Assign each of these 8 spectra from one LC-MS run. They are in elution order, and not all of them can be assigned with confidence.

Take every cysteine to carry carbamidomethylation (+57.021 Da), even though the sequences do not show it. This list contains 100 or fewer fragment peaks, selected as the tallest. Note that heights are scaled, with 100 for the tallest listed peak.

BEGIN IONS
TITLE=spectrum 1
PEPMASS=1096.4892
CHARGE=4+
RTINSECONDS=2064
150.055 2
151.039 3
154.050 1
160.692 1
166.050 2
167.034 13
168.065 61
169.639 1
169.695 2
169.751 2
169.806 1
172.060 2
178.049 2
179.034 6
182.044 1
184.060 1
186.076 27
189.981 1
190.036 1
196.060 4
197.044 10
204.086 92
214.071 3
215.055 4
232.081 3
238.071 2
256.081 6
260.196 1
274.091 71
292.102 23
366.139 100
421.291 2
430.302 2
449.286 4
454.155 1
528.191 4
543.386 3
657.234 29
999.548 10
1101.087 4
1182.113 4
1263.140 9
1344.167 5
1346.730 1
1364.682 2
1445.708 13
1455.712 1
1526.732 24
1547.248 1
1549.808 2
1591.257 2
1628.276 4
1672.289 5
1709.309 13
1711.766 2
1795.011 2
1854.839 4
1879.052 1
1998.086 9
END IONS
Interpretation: VVLHPNYSQVDIGLIK carrying about 2588 Da of N-glycan of unsettled composition (high)
Matched peaks: 366.14 -> HexHexNAc, 204.09 -> HexNAc, 168.07 -> HexNAc-2H2O, 186.08 -> HexNAc-H2O, 999.55 -> Y1^2, 1998.09 -> Y1, 1263.14 -> Y4^2, 1344.17 -> Y5^2, 1182.11 -> Y3^2, 1101.09 -> Y2^2, 528.19 -> Hex2HexNAc, 449.29 -> b4, 543.39 -> y5, 1795.01 -> Y0, 421.29 -> a4, 430.30 -> y4, 260.20 -> y2, 1346.73 -> y12

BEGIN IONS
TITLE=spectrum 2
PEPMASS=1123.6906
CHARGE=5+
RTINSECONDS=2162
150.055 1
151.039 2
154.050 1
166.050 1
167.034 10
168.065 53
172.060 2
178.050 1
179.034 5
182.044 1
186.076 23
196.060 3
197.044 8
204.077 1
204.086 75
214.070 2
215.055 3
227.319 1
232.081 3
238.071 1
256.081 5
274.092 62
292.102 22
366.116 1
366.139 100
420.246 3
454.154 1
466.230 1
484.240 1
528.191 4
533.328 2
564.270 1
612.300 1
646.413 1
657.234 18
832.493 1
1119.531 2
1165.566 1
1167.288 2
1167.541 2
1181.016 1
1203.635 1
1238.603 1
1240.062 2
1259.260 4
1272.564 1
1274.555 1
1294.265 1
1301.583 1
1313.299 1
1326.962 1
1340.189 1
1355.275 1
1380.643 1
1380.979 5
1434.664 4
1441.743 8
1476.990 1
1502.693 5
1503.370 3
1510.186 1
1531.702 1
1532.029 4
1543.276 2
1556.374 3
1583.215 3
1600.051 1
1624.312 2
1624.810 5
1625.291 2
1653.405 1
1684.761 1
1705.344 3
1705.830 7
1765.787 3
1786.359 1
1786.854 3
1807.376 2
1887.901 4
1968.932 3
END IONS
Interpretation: MVSHHN[+2935.0368]LTTGATLINEQWLLTTAK (high)
Formula: C230H373N41O117S; Mass error: -0.9 ppm
Matched peaks: 366.14 -> HexHexNAc, 204.09 -> HexNAc, 274.09 -> NeuAc-H2O, 168.07 -> HexNAc-2H2O, 186.08 -> HexNAc-H2O, 292.10 -> NeuAc, 657.23 -> HexHexNAcNeuAc, 1441.74 -> Y1^2, 1624.81 -> Y3^2 13C, 528.19 -> Hex2HexNAc, 420.25 -> y4, 1705.34 -> Y4^2, 1786.85 -> Y5^2 13C, 533.33 -> y5, 1624.31 -> Y3^2, 1543.28 -> Y2^2, 1203.64 -> y10, 1340.19 -> Y0^2, 832.49 -> y7, 1786.36 -> Y5^2, 646.41 -> y6

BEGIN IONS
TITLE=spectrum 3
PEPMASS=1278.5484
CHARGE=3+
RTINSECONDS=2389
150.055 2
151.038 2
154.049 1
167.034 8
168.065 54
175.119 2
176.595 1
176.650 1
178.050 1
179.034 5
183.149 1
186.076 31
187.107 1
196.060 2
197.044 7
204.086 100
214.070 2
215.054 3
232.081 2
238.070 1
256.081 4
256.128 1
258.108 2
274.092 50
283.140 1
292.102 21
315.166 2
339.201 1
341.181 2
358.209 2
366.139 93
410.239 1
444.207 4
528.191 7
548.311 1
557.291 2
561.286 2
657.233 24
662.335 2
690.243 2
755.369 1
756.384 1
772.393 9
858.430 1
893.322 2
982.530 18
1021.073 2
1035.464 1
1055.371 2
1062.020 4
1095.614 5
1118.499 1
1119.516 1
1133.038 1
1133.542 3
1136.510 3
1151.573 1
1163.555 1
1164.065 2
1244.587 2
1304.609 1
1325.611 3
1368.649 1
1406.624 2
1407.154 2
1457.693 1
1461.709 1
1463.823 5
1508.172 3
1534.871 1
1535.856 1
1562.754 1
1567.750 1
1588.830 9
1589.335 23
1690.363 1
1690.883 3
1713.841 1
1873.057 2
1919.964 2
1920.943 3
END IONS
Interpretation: SVQEIQATFFYFTPN[+1913.6770]K (high)
Formula: C164H249N25O79; Mass error: -0.0 ppm
Matched peaks: 204.09 -> HexNAc, 366.14 -> HexHexNAc, 168.07 -> HexNAc-2H2O, 274.09 -> NeuAc-H2O, 186.08 -> HexNAc-H2O, 657.23 -> HexHexNAcNeuAc, 292.10 -> NeuAc, 528.19 -> Hex2HexNAc, 1062.02 -> Y1^2, 444.21 -> b4, 1325.61 -> Y4^2, 358.21 -> y3, 258.11 -> QE internal, 1164.07 -> Y2^2 13C, 1406.62 -> Y5^2, 1244.59 -> Y3^2, 1919.96 -> Y0, 315.17 -> b3, 557.29 -> b5, 341.18 -> y3-NH3, 1163.56 -> Y2^2, 756.38 -> b7, 1562.75 -> b13, 1151.57 -> b10, 187.11 -> b2, 858.43 -> y14-H2O^2, 1461.71 -> b12

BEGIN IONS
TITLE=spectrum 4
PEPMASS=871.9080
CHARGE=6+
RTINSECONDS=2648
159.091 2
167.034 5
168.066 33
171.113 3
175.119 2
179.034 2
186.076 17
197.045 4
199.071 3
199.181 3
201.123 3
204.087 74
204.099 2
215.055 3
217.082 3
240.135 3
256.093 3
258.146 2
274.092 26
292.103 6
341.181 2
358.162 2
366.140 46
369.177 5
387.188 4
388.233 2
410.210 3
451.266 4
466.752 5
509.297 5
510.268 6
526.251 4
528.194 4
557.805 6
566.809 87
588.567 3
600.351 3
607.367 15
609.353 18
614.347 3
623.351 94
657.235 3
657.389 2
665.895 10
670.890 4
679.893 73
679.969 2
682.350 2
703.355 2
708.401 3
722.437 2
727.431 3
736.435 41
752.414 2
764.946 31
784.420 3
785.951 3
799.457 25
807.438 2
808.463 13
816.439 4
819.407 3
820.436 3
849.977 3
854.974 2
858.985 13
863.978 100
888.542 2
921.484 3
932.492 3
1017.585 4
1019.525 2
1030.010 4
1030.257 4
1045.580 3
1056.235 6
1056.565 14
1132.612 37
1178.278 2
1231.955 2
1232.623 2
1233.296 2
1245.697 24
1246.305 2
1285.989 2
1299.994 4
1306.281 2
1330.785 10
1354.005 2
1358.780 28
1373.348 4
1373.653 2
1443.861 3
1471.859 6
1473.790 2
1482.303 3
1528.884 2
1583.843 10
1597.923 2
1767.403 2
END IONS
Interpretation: LSLHRPALEDLLLGSEANLTCTLTGLR, glycosylated (about 2263 Da of glycan, composition uncertain) (high)
Matched peaks: 863.98 -> b16-H2O^2, 623.35 -> b11^2, 566.81 -> b10^2, 204.09 -> HexNAc, 679.89 -> b12^2, 366.14 -> HexHexNAc, 736.44 -> b13^2, 1132.61 -> b10, 168.07 -> HexNAc-2H2O, 764.95 -> b14^2, 1358.78 -> b12, 274.09 -> NeuAc-H2O, 799.46 -> b15-H2O^2, 1245.70 -> b11, 186.08 -> HexNAc-H2O, 607.37 -> b5, 1056.57 -> Y1^3 13C, 808.46 -> b15^2, 1330.79 -> a12, 1583.84 -> Y1^2, 292.10 -> NeuAc, 1056.24 -> Y1^3, 557.81 -> b10-H2O^2, 1471.86 -> b13, 509.30 -> b9^2, 1017.59 -> b9, 670.89 -> b12-H2O^2, 451.27 -> b4, 526.25 -> PALED internal, 528.19 -> Hex2HexNAc, 387.19 -> LGSE internal, 240.14 -> LGS-H2O internal, 820.44 -> y7, 727.43 -> b13-H2O^2, 217.08 -> SE internal, 199.07 -> SE-H2O internal, 657.24 -> HexHexNAcNeuAc, 201.12 -> b2, 614.35 -> b11-H2O^2, 921.48 -> y8, 1443.86 -> a13, 1482.30 -> Y0^2, 171.11 -> LG internal, 175.12 -> y1, 258.15 -> LGS internal, 1528.88 -> b14, 388.23 -> b7^2, 888.54 -> b8, 1231.96 -> Y4^3, 358.16 -> LED internal

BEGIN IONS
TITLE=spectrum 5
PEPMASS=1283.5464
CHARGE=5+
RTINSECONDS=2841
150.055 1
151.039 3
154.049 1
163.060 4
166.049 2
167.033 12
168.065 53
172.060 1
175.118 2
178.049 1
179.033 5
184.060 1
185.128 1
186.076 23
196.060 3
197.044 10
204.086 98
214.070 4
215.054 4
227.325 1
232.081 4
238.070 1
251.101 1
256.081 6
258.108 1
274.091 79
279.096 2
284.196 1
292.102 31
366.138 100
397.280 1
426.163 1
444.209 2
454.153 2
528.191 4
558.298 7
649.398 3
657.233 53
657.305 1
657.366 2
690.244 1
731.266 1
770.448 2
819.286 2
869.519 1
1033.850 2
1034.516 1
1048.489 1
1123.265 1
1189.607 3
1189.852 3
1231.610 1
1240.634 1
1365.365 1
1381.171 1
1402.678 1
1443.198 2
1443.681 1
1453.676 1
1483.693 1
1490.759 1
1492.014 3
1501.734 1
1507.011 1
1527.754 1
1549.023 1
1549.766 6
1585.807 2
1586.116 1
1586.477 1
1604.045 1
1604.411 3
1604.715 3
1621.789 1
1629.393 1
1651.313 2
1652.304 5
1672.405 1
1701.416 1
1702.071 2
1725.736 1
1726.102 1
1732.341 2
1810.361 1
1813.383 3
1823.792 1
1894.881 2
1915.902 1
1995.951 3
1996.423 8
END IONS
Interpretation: none found

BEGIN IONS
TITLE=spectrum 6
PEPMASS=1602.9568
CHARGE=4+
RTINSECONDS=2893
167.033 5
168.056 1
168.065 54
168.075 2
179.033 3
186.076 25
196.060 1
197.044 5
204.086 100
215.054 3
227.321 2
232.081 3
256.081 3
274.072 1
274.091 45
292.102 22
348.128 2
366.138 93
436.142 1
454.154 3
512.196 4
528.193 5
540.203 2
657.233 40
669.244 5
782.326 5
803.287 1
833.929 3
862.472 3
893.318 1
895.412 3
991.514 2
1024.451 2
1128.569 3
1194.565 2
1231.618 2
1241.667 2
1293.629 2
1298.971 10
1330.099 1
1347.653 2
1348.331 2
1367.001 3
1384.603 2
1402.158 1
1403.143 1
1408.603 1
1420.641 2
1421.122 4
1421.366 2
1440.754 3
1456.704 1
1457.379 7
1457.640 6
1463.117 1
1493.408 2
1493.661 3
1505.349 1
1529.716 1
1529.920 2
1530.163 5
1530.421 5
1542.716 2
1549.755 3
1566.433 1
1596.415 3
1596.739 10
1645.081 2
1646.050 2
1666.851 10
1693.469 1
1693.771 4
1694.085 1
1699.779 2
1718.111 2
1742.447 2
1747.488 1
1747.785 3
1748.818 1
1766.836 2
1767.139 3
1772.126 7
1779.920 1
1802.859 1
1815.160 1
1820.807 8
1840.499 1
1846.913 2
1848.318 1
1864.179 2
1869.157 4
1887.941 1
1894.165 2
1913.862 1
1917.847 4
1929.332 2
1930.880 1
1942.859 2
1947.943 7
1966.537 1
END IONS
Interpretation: ADTHDEILEGLNFN[+2715.9626]LTEIPEAQIHEGFQELLR via the M+1 peak (high)
Formula: C267H420N50O130
Matched peaks: 204.09 -> HexNAc, 366.14 -> HexHexNAc, 168.07 -> HexNAc-2H2O, 274.09 -> NeuAc-H2O, 657.23 -> HexHexNAcNeuAc, 186.08 -> HexNAc-H2O, 292.10 -> NeuAc, 1666.85 -> y14, 1298.97 -> Y1^3, 1947.94 -> Y1^2, 528.19 -> Hex2HexNAc, 669.24 -> b6, 782.33 -> b7, 512.20 -> HexHexNAcFuc, 1128.57 -> y9, 833.93 -> y14^2, 1440.75 -> y12, 862.47 -> y7, 895.41 -> b8, 540.20 -> b5, 1024.45 -> b9, 991.51 -> y8, 1241.67 -> y10, 1347.65 -> Y1+Fuc^3, 1766.84 -> b16-NH3, 1194.57 -> b11, 1779.92 -> y15

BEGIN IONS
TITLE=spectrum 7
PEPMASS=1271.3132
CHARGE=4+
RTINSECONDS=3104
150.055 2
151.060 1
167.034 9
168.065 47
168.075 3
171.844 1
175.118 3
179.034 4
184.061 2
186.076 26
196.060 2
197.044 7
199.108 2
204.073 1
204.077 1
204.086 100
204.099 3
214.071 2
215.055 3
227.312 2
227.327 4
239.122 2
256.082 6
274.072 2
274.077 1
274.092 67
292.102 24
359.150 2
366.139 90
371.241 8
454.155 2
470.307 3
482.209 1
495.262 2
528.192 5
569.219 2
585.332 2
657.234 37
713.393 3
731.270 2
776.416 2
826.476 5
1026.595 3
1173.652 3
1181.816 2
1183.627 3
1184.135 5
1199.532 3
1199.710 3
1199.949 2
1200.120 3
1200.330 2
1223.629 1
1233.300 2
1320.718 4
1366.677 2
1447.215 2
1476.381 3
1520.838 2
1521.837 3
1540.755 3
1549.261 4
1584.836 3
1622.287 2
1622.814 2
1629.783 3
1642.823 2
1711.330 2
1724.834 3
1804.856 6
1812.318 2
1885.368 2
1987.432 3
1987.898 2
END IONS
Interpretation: VSNQTLSLFFTVLQDVPVR, glycosylated (about 2919 Da of glycan, composition uncertain) (high)
Matched peaks: 204.09 -> HexNAc, 366.14 -> HexHexNAc, 274.09 -> NeuAc-H2O, 168.07 -> HexNAc-2H2O, 657.23 -> HexHexNAcNeuAc, 186.08 -> HexNAc-H2O, 292.10 -> NeuAc, 371.24 -> y3, 1184.14 -> Y1^2 13C, 528.19 -> Hex2HexNAc, 826.48 -> y7, 1320.72 -> y11, 1173.65 -> y10, 713.39 -> y6, 1026.60 -> y9, 470.31 -> y4, 1183.63 -> Y1^2, 175.12 -> y1, 1521.84 -> y13 13C, 1520.84 -> y13, 585.33 -> y5, 1447.22 -> Y4^2, 495.26 -> SLFF internal

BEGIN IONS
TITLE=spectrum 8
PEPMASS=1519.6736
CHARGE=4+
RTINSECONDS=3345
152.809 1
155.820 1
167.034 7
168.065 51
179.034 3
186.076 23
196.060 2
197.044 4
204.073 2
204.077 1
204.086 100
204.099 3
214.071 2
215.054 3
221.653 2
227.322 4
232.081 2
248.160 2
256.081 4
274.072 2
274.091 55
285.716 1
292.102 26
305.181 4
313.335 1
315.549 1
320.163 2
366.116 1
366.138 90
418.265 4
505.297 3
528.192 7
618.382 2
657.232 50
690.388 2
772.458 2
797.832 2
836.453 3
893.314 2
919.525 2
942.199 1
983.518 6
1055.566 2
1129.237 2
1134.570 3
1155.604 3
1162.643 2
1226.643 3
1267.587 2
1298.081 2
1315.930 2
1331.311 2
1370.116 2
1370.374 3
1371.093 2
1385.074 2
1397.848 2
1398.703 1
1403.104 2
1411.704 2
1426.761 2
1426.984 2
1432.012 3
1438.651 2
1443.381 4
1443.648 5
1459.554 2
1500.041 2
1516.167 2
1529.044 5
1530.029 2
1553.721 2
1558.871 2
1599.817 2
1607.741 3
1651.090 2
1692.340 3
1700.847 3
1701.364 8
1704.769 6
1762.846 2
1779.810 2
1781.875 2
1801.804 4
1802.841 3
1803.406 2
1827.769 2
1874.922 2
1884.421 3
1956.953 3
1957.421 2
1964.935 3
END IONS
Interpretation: none found

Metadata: Tissue samples come in paired C and N pieces from nine donors (G2–G10), possibly cancer and adjacent normal tissue. Plasma and RB samples were processed in triplicate with additional pretreatment variants (SMSC, RPR). Recorded for this sample: material: plasma. Cleavage enzyme: trypsin. The fragmentation method was HCD.